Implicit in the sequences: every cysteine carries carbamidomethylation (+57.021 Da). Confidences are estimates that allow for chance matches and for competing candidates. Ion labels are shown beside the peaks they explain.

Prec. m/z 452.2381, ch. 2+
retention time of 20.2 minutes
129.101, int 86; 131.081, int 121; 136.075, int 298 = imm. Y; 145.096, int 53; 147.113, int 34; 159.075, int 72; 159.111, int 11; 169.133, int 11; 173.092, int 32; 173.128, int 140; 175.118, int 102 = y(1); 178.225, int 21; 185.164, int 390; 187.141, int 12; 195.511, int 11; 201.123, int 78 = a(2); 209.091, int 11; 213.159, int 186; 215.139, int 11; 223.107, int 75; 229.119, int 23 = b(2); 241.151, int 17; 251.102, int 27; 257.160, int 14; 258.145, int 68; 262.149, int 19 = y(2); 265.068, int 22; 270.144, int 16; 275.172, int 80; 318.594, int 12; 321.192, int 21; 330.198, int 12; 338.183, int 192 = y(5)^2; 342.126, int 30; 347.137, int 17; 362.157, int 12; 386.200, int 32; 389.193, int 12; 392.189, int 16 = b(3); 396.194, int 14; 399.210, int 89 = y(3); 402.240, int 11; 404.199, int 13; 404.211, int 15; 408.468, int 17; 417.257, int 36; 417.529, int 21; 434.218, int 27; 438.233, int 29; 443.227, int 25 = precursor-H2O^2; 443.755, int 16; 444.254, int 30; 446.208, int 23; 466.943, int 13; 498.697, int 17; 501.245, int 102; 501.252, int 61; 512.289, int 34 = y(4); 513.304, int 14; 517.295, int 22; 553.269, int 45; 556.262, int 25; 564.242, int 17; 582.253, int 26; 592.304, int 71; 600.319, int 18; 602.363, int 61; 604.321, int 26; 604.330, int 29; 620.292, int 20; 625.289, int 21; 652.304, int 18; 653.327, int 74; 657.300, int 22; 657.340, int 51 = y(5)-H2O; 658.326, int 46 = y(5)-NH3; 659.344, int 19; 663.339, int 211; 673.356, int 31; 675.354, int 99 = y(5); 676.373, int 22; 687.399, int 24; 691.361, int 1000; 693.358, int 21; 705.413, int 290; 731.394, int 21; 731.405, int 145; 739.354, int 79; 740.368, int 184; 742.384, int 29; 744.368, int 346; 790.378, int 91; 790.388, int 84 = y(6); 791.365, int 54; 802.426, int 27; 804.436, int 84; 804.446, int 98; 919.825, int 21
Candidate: IDYIHSR
Confidence in the match: secure
Explained intensity: 18%
Bond coverage: 6 of 6
Observed mass: 902.462 Da
Residues the ladder does not order: none

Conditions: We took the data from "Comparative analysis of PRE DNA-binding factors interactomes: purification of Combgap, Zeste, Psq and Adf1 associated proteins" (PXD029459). The sample was taken from Drosophila melanogaster. Sample details: strain: S2 cells; material: nuclear extract; extract: immunoprecipitation eluate. The protein sample was treated with trypsin for digestion. These spectra were measured on Orbitrap Fusion Lumos.